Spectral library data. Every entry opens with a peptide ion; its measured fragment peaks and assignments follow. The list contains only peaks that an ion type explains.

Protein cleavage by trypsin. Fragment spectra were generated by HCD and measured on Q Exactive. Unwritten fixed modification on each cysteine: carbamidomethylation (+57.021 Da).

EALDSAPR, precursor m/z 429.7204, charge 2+
84.045[32] [imm E-H2O]|86.097[999] [imm L/I]
102.055[67] [a1]|173.092[159] [a2]
175.119[85] [y1]|183.077[108] [b2-H2O]
201.087[158] [b2]|201.123[47] [internal LD-CO]
229.119[96] [internal LD]|255.145[58] [y2-NH3]
272.172[135] [y2]|296.160[53] [b3-H2O]
320.675[39] [y6-H2O(2+)]|343.209[103] [y3]
527.256[65] [y5-H2O]|545.270[483] [y5]
658.353[131] [y6]
Assignment confidence: 99%

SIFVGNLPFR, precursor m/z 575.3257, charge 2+
86.097[94] [imm L/I]|87.056[27] [imm N]
120.081[542] [imm F]|173.129[894] [a2]
175.119[54] [y1]|201.124[444] [b2]
219.149[369] [internal FV-CO]|233.164[36] [internal IF-CO]
247.144[115] [internal FV]|261.159[21] [internal IF]
271.141[20] [internal VGN]|304.168[17] [internal FVG]
330.180[14] [b3-H2O]|348.192[238] [b3]
402.213[68] [y3-NH3]|419.239[228] [y3]
475.268[20] [y8(2+)]|486.270[24] [b5-H2O]
532.324[63] [y4]|646.368[105] [y5]
686.363[29] [y6-NH3]|703.389[999] [y6]
802.457[462] [y7]|932.496[15] [y8-NH3]
949.526[662] [y8]
Assignment confidence: 99%